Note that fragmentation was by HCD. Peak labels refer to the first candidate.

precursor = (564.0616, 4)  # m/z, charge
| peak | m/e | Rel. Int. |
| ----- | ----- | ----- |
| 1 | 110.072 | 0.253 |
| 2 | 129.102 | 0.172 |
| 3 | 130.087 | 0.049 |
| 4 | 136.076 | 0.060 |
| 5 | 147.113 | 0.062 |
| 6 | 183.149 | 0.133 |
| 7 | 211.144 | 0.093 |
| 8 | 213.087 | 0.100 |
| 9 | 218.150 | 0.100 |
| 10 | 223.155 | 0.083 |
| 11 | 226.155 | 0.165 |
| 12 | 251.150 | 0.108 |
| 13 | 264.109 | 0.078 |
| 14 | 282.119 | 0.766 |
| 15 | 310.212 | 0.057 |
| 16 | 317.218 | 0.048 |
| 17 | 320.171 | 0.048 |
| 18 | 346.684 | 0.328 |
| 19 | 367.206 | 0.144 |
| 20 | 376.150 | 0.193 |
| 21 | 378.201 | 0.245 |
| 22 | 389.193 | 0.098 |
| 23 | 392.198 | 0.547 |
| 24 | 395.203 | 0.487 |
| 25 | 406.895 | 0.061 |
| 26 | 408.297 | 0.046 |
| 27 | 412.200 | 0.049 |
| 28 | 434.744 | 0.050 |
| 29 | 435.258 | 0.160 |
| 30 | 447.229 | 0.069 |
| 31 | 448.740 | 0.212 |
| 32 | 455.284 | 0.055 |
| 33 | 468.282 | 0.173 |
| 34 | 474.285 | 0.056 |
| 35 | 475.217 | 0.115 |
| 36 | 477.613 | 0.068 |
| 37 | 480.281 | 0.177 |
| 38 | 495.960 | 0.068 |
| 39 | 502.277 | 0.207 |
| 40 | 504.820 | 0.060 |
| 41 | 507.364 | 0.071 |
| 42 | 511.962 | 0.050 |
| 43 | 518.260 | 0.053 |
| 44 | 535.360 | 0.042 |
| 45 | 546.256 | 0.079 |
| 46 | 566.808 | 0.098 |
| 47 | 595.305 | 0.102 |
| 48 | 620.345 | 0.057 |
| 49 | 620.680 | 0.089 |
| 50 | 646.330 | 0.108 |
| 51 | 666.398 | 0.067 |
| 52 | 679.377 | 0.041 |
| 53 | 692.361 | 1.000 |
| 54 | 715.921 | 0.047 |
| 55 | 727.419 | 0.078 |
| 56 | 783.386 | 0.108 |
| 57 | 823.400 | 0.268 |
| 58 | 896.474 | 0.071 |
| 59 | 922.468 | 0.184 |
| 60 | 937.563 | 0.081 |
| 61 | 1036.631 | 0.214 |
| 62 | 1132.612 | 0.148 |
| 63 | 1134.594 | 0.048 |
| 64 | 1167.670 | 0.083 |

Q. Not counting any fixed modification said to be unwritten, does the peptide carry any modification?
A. No, there is none to report.

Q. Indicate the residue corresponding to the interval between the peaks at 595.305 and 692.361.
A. With a residue mass of 97.053, proline (P) matches the gap of 97.056.

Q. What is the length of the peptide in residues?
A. 21 residues long.

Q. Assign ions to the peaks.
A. y1 +K at 147.113, y2 +A at 218.150, y3 +V at 317.218, y4 +Y at 480.281, y5 +D at 595.305, y6 +P at 692.361, y6^2 at 346.684, y7 +M at 823.400, y7^2 at 412.200, y8 +V at 922.468, y10 +PI at 1132.612, y10^2 at 566.808, y12^2 +PK at 679.377, y17^3 at 620.345, b3 +SGH at 282.119, b4 +I at 395.203, b7 +PPG at 646.330, b8 +H at 783.386, b8^2 at 392.198, b9 +I at 896.474, b9^2 at 448.740, b12^3 +PKP at 406.895, b14^2 +IV at 715.921, b14^3 at 477.613, y1-18 at 129.102, y1-17 at 130.087, b3-18 at 264.109, a4 at 367.206, internal-IP-28 at 183.149, internal-IP at 211.144, internal-PD at 213.087, internal-HI-28 at 223.155, internal-PK at 226.155, internal-HI at 251.150, internal-PIV at 310.212, internal-PDY at 376.150, internal-PPGH at 389.193, internal-PDYV at 475.217, internal-PPGHI at 502.277, internal-PKPIV at 535.360, internal-PDYVA at 546.256, internal-PKPIVM at 666.398, immonium H at 110.072, immonium Y at 136.076, y17^3 isotope at 620.680

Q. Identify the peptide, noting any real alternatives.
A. SGHIPPGHIPKPIVMPDYVAK [99%]

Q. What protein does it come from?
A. MARVEL domain-containing protein 2 (MARVELD2, Q8N4S9), residues 425 to 445.

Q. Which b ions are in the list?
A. b3, b4, b7, b8, b9, b12 and b14.